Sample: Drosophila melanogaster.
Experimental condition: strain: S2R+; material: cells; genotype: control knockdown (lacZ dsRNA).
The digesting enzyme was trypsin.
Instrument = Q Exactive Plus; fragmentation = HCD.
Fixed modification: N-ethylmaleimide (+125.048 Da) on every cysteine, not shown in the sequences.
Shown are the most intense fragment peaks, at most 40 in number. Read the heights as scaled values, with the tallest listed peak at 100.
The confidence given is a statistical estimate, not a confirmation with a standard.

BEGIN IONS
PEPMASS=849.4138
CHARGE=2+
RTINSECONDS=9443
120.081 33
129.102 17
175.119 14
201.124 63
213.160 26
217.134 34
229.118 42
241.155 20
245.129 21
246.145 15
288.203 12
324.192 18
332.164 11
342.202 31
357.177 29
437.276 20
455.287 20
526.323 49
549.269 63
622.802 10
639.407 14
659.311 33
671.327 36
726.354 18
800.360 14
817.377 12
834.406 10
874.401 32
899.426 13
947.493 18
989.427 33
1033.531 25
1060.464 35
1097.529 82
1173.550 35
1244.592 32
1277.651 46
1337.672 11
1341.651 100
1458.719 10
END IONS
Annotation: y1 = 175.12, y6 = 800.36, y7 = 899.43, y9 = 1097.53, y9++ = 549.27, y10 = 1244.59, y10++ = 622.80, y11 = 1341.65, b2 = 229.12, b3 = 357.18, y9-CH4SO = 1033.53, y11-CH4SO = 1277.65, y12-H2O++ = 726.35, a2 = 201.12, int(PF-CO) = 217.13, int(PF) = 245.13, immonium F = 120.08
Interpretation: DLQPFPTVESM[Oxidation]VYR
Probability: 99%
PTMs: oxidation on M11
Calculated mass: 1696.8131 Da
Precursor mass error: -0.0 ppm
Protein: Ribosome biogenesis protein BOP1 homolog (CG5033, Q7K0Y1)
Residues: 431-444
Observed mass: 1696.813 Da
Residues the ladder does not order: D1-L2, P6-T7, E9-Y13